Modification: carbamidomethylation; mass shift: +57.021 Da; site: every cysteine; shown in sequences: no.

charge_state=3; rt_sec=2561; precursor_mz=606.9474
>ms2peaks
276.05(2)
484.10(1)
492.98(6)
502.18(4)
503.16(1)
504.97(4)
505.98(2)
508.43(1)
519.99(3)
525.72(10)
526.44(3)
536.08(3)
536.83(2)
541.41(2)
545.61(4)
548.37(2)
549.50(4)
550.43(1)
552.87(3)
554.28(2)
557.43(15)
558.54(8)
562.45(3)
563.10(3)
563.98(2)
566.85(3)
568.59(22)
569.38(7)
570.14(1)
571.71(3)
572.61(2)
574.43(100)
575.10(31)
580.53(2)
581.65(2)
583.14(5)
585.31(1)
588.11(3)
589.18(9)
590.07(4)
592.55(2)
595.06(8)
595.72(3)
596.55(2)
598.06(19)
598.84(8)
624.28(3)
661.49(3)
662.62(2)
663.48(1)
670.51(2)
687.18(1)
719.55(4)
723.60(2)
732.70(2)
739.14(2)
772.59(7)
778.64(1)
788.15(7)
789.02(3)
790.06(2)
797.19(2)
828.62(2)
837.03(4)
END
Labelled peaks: 276.05 y2 | 502.18 y4 | 598.06 y9^2 | 624.28 b5 | 837.03 b13^2 | 549.50 y9-H3PO4^2 | 589.18 y9-H2O^2 | 723.60 b12-H3PO4^2 | 525.72 y12^3 or b13-H3PO4^3 | 568.59 b9^2 or y13^3 | 574.43 precursor-H3PO4^3 | 503.16 y4 isotope
What it could be:
1) DEHLELRDKT(+79.97)PEEK - 0.99
Monoisotopic mass: 1817.8197 Da
Precursor error: +0.4 ppm
Matched intensity: 48%
Protein's organism: Mus musculus
Order taken from the database: D1-E5, L6-T10, P11-E12

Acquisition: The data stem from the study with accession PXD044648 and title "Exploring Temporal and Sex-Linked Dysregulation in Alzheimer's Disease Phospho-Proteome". The sample material stems from Mus musculus. Proteolytic enzyme: trypsin. The instrument was LTQ Orbitrap Elite, and the fragmentation method was CID. Fragment m/z values are accurate only to about 0.5.